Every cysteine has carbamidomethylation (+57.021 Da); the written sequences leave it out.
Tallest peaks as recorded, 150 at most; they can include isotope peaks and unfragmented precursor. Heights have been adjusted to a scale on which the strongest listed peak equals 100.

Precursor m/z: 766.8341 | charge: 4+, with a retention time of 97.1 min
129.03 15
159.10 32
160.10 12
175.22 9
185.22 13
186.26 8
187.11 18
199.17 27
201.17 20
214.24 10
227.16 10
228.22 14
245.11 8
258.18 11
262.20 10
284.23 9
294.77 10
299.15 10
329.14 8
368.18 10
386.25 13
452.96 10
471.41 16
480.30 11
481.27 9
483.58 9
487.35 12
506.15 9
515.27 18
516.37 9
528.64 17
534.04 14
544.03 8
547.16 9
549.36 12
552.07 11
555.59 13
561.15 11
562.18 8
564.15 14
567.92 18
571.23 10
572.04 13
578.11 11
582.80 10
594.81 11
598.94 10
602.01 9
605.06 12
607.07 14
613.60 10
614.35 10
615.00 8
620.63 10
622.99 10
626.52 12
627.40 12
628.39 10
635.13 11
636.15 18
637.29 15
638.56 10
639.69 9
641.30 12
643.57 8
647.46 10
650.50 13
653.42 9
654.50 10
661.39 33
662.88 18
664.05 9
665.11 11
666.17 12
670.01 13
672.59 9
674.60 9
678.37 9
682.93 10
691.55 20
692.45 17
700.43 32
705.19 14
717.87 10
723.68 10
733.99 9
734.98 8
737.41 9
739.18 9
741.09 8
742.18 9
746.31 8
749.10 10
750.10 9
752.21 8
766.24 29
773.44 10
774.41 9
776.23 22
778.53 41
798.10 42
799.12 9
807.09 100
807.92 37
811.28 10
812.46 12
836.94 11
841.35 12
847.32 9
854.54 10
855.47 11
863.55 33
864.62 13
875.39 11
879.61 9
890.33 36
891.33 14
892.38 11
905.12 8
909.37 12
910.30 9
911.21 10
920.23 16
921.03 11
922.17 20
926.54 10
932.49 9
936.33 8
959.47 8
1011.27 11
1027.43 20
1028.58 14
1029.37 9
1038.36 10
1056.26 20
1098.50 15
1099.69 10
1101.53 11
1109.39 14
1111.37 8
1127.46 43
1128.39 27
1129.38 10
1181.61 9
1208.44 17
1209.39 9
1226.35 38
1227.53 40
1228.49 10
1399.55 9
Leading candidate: ERDS(ph)DEDEAVILGGVTAEAHNDNGNNSR (0.99)
Molecular formula: C117H187N40O55P
Precursor mass error: +8.8 ppm
Share of listed intensity explained: 26%
Backbone bonds with an ion: 15 of 27
Measured neutral mass: 3063.307 Da
Ion assignments: 807.09 y16^2, 1127.46 b9 or y22^2, 778.53 y15^2, 1227.53 y11, 1226.35 b10, 890.33 y8, 661.39 y6, 863.55 y17^2, 700.43 y13^2, 776.23 y7, 1027.43 y9, 1056.26 b8, 1098.50 y10, 891.33 y8+i, 1028.58 y9+i, 1228.49 y11+i, 1099.69 y10+i, 262.20 y2, 175.22 y1, 547.16 y5, 1399.55 y13

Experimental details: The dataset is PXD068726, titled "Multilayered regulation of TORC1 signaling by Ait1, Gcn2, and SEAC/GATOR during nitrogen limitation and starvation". Sample organism: Saccharomyces cerevisiae. Proteolysis: trypsin. The measurements were made on Orbitrap Fusion Lumos. Low-resolution MS/MS; allow 0.5 m/z on fragment masses.